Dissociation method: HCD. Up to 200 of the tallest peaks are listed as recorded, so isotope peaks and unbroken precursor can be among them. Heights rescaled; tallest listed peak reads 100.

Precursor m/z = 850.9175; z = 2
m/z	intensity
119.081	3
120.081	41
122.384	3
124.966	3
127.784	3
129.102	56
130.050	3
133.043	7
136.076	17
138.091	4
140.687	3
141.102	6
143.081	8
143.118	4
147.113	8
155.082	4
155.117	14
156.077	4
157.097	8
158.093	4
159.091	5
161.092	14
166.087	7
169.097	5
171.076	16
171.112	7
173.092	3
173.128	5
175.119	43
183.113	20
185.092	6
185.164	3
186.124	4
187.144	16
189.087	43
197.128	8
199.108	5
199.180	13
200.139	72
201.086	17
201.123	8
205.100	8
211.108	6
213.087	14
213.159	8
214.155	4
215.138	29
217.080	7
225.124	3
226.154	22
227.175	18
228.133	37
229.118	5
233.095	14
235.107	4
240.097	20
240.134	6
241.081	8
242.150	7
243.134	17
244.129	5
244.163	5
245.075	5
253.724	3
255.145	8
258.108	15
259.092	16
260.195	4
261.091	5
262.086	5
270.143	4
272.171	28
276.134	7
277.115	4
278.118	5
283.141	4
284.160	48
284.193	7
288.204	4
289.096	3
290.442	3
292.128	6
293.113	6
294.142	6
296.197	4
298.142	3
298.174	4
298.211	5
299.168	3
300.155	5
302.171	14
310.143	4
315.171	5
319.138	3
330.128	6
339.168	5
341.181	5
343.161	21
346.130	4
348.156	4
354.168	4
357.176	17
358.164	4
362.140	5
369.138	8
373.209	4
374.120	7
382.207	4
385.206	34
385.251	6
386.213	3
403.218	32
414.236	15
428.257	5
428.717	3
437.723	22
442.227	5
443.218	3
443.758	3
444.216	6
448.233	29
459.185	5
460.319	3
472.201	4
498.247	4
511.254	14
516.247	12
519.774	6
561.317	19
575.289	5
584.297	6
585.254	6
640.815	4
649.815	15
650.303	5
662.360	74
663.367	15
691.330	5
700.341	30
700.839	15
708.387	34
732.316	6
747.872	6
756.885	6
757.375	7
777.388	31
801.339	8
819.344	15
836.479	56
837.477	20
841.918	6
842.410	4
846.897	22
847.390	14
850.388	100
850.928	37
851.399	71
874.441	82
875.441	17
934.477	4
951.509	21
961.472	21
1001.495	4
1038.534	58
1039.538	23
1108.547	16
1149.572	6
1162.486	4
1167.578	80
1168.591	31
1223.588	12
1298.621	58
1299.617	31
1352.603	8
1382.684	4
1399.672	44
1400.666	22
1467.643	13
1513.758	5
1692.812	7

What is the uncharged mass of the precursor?
The calculation (m/z − 1.00728) × 2 returns 1699.820 Da.

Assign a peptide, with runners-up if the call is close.
STLTMESDKFIC[+57.0215]IR [almost certain]

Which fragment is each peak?
120.081: Imm-F
133.043: Imm-C(cam)
158.093: y1-NH3
161.092: a2
171.076: b2-H2O
175.119: y1
187.144: int. TL-CO
189.087: b2
197.128: int. TL-H2O
205.100: int. TM-CO
215.138: int. TL
217.080: int. ES
233.095: int. TM
244.129: int. DK
261.091: int. ME
284.160: b3-H2O
288.204: y2
302.171: b3
362.140: int. TME
385.206: b4-H2O
386.213: b4-H2O isotope
403.218: b4
448.233: y3
516.247: b5-H2O
519.774: y8 2+
561.317: y4
575.289: y9-H2O 2+
584.297: y9 2+
640.815: y10-H2O 2+
649.815: y10 2+
691.330: y11-H2O 2+
700.341: y11 2+
700.839: y11 2+ isotope
708.387: y5
732.316: b7-H2O
747.872: y12-H2O 2+
756.885: y12 2+
836.479: y6
837.477: y6 isotope
841.918: prec-H2O 2+
934.477: y7-NH3
951.509: y7
1038.534: y8
1039.538: y8 isotope
1149.572: y9-H2O
1167.578: y9
1168.591: y9 isotope
1298.621: y10
1299.617: y10 isotope
1399.672: y11
1400.666: y11 isotope

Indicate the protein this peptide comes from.
Clathrin heavy chain 2 (CLTCL1, P53675), residues 28 to 41 (other genes whose proteins hold it: 1).

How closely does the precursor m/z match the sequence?
The calculated m/z is 850.9209, so the error is -4.0 ppm.

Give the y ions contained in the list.
y1, y2, y3, y4, y5, y6, y7, y8, y9, y10, y11 and y12.

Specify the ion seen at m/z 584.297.
mz=584.297; ion=y9 2+; description=the last 9 residues (ESDKFICIR), charge 2+